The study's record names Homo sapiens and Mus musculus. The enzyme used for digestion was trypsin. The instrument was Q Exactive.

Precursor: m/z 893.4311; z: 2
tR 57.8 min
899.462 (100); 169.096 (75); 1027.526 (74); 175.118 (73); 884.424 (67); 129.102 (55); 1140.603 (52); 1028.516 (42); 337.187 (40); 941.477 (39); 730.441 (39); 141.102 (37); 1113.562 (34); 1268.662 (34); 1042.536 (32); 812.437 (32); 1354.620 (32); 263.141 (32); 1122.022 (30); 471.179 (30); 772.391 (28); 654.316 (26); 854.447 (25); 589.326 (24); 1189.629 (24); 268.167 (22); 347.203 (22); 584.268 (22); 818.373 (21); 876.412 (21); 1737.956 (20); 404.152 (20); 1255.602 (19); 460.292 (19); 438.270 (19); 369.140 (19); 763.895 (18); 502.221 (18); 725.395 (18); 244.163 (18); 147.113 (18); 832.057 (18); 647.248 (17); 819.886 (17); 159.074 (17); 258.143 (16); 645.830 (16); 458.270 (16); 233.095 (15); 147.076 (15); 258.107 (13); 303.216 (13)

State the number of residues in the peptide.
It contains 15 residues.

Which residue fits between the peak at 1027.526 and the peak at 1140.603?
The separation is 113.077, consistent with leucine or isoleucine (L/I) at residue mass 113.084.

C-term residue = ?
Arginine, written R.

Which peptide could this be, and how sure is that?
{"EMEQQLQSSHQLTAR": "firm, 99%"}

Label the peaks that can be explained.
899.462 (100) y8; 169.096 (75) ?; 1027.526 (74) y9; 175.118 (73) y1; 884.424 (67) precursor-H2O^2+; 129.102 (55) ?; 1140.603 (52) y10; 1028.516 (42) ?; 337.187 (40) ?; 941.477 (39) ?; 730.441 (39) ?; 141.102 (37) ?; 1113.562 (34) ?; 1268.662 (34) y11; 1042.536 (32) ?; 812.437 (32) y7; 1354.620 (32) ?; 263.141 (32) ?; 1122.022 (30) ?; 471.179 (30) ?; 772.391 (28) ?; 654.316 (26) ?; 854.447 (25) ?; 589.326 (24) ?; 1189.629 (24) ?; 268.167 (22) ?; 347.203 (22) y3; 584.268 (22) ?; 818.373 (21) ?; 876.412 (21) ?; 1737.956 (20) ?; 404.152 (20) ?; 1255.602 (19) ?; 460.292 (19) y4; 438.270 (19) ?; 369.140 (19) ?; 763.895 (18) ?; 502.221 (18) ?; 725.395 (18) y6; 244.163 (18) ?; 147.113 (18) ?; 832.057 (18) ?; 647.248 (17) ?; 819.886 (17) ?; 159.074 (17) ?; 258.143 (16) ?; 645.830 (16) ?; 458.270 (16) ?; 233.095 (15) a2; 147.076 (15) ?; 258.107 (13) ?; 303.216 (13) ?

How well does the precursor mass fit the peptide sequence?
The theoretical m/z is 893.4310, which gives an error of +0.1 ppm.